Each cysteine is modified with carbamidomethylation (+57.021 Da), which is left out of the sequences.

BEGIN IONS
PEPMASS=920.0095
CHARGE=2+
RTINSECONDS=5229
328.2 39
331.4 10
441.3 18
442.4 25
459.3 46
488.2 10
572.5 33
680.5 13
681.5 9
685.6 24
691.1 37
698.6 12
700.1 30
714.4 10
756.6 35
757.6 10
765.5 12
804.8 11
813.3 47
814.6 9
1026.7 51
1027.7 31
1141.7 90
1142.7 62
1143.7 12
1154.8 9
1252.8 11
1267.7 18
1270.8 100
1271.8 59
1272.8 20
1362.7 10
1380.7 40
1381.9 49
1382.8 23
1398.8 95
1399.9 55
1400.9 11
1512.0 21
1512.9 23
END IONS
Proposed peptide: TILIQEDDPELIQLAK 0.98
Modified residues: none | Elemental formula: C82H139N19O28 | Calculated mass: 1838.0037 Da | Mass error: +0.4 ppm | Intensity explained: 83% | Residues the ladder does not order: T1-I2, D8-P9, L14-K16
Peak identities:
331.4,y3
459.3,y4
572.5,y5
685.6,y6
814.6,y7
1026.7,y9
1141.7,y10
1270.8,y11
1398.8,y12
700.1,y12²⁺
1512.0,y13
756.6,y13²⁺
813.3,y14²⁺
328.2,b3
441.3,b4
698.6,b6
1154.8,b10
1267.7,b11
1380.7,b12
442.4,y4-NH3
1252.8,y11-H2O
680.5,b6-H2O
1362.7,b12-H2O
1027.7,y9 M+1
1142.7,y10 M+1
1271.8,y11 M+1
1399.9,y12 M+1
1512.9,y13 M+1

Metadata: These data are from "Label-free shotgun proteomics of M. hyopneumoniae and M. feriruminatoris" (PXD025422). Organisms in this study: Mesomycoplasma hyopneumoniae 232 and Mycoplasma feriruminatoris. Sample conditions: strain: 232; material: cells; medium: Hayflick medium without glucose with 0.5% sodium pyruvate; time: 48 h growth. Digestion: trypsin. The measurements used LTQ Orbitrap Velos as the mass spectrometer and CID for fragmentation. Expect fragment mass errors of up to 0.5 m/z.